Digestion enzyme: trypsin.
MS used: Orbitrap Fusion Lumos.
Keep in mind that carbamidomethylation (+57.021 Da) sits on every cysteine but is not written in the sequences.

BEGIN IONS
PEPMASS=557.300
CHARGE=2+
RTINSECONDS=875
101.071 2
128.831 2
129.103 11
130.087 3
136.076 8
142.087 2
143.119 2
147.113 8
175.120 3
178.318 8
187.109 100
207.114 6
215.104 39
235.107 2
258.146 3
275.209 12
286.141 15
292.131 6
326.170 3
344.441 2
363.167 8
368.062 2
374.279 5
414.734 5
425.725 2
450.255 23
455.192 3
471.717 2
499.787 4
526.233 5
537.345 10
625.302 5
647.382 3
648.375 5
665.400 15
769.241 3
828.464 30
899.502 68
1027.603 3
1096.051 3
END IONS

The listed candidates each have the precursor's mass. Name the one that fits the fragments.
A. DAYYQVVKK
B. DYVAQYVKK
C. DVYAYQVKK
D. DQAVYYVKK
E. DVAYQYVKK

Which one? E, DVAYQYVKK.

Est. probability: 99%
Explained peaks:
101.071: Q immonium
129.103: y(1)-H2O
130.087: y(1)-NH3
136.076: Y immonium
147.113: y(1)
187.109: a(2)
207.114: internal AY-CO
215.104: b(2)
235.107: internal AY
258.146: a(3)
275.209: y(2)
286.141: b(3)
292.131: internal YQ
363.167: internal AYQ
374.279: y(3)
414.734: y(6)²⁺
450.255: y(7)²⁺
455.192: internal YQY
499.787: y(8)²⁺
526.233: internal AYQY
537.345: y(4)
648.375: y(5)-NH3
665.400: y(5)
828.464: y(6)
899.502: y(7)